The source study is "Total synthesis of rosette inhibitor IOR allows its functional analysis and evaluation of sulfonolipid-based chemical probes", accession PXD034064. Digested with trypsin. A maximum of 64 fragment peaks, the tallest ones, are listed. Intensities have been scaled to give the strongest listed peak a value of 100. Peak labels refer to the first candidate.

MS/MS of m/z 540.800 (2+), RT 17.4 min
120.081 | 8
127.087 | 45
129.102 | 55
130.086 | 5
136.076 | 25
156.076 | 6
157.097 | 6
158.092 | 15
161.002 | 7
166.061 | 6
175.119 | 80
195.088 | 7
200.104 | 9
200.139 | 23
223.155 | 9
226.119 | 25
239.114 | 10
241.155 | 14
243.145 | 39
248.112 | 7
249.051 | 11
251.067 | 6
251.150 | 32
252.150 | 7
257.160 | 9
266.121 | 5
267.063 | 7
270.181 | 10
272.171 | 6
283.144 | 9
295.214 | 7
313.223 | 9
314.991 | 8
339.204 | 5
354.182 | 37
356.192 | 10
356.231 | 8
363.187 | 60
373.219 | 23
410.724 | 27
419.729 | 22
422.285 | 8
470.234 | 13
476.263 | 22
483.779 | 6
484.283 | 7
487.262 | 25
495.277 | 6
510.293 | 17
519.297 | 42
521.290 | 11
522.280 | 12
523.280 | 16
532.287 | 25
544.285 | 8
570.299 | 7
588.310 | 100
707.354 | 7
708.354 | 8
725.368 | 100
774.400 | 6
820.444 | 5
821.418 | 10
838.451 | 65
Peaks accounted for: y1+ +R (175.119) | y3+ +PT (373.219) | y4+ +N (487.262) | y5+ +T (588.310) | y6+ +H (725.368) | y6++ (363.187) | y7+ +L (838.451) | y7++ (419.729) | y8++ +K (483.779) | b2+ +(carb)-AK (243.145) | b3+ +L (356.231) | y1-NH3+ (158.092) | y3-NH3+ (356.192) | y4-NH3+ (470.234) | y5-H2O+ (570.299) | y6-H2O+ (707.354) | y6-H2O++ (354.182) | y7-H2O+ (820.444) | y7-NH3+ (821.418) | y7-H2O++ (410.724) | b2-NH3+ (226.119) | b3-NH3+ (339.204) | b4-NH3+ (476.263) | parent-NH3++ (532.287) | int(LH-CO) (223.155) | int(HT) (239.114) | int(LH) (251.150) | y8++ isotope (484.283)
Candidates, best first:
* (carb)-AKLHTNPTR | low, 45%
* AK(carb)LHTNPTR | low, 45%
From protein: Carbamoyl phosphate synthase arginine-specific large chain (PTSG_03067, F2U457)
Taxon: Salpingoeca rosetta
Observed mass: 1079.585 Da